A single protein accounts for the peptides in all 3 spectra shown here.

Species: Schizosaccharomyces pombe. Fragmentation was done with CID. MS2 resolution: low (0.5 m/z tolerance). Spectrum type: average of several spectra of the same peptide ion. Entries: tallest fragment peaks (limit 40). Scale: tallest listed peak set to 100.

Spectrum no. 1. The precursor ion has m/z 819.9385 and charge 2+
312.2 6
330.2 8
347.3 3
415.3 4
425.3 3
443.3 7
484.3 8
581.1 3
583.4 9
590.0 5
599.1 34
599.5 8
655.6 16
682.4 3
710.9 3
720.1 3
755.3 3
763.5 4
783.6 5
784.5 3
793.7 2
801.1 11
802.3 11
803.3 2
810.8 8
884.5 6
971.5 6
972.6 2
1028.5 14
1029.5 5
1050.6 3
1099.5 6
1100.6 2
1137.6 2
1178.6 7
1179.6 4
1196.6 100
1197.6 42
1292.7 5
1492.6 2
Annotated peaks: y3+ = 347.3 | y4+ = 484.3 | y6+ = 682.4 | y7+ = 783.6 | y8+ = 884.5 | y9+ = 971.5 | y10+ = 1028.5 | y11+ = 1099.5 | y12+ = 1196.6 | y12++ = 599.1 | y13++ = 655.6 | y14++ = 720.1 | y15++ = 763.5 | b3+ = 330.2 | b4+ = 443.3 | b8+ = 755.3 | y12-H2O+ = 1178.6 | y14-H2O++ = 710.9 | b3-H2O+ = 312.2 | b4-H2O+ = 425.3 | b12-H2O+ = 1137.6 | a4+ = 415.3 | y5+ or a6+ = 583.4 | y7+ isotope = 784.5 | y9+ isotope = 972.6 | y10+ isotope = 1029.5 | y11+ isotope = 1100.6 | y12+ isotope = 1197.6
Match: ISELPAGSTTVVHAEK
ID confidence: 99%

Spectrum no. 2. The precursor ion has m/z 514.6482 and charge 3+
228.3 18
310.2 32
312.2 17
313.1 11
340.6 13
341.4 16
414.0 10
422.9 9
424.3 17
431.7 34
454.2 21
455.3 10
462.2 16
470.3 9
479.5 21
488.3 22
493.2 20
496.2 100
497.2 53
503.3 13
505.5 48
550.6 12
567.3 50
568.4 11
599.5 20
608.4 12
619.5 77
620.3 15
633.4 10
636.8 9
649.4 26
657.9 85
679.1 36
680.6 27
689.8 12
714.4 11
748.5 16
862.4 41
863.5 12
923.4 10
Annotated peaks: y2+ = 310.2 | y5+ = 619.5 | y6+ = 748.5 | y7+ = 862.4 | y7++ = 431.7 | y8++ = 488.3 | y11++ = 657.9 | y12++ = 714.4 | b2+ = 228.3 | b4+ = 454.2 | b6+ = 680.6 | y8-H2O++ = 479.5 | b10++ or b5+ = 567.3 | y7+ isotope = 863.5
Match: NILLIINEPIVYK
ID confidence: 99%

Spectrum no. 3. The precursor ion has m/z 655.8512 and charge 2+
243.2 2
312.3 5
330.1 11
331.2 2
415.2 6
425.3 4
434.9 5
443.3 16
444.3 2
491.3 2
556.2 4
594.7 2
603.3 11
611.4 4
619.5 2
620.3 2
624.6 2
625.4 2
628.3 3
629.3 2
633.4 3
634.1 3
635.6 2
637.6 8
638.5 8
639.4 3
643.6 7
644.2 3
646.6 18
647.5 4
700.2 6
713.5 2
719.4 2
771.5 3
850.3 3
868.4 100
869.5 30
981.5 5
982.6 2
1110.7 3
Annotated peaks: y5+ = 556.2 | y7+ = 700.2 | y8+ = 771.5 | y9+ = 868.4 | y9++ = 434.9 | y10+ = 981.5 | y10++ = 491.3 | y11+ = 1110.7 | b3+ = 330.1 | b4+ = 443.3 | b6+ = 611.4 | y6-H2O+ = 625.4 | y9-H2O+ = 850.3 | b3-H2O+ = 312.3 | b4-H2O+ = 425.3 | a4+ = 415.2 | prec-H2O++ = 646.6 | b4+ isotope = 444.3 | y9+ isotope = 869.5 | y10+ isotope = 982.6
Match: ISELPAGSTTVVH
ID confidence: 99%

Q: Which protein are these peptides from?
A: Nascent polypeptide-associated complex subunit alpha (egd2, P87147).

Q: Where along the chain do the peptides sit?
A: ISELPAGSTTVVH (11-23), ISELPAGSTTVVHAEK (11-26), NILLIINEPIVYK (52-64).

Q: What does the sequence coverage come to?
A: They cover 29 of 173 residues (17%).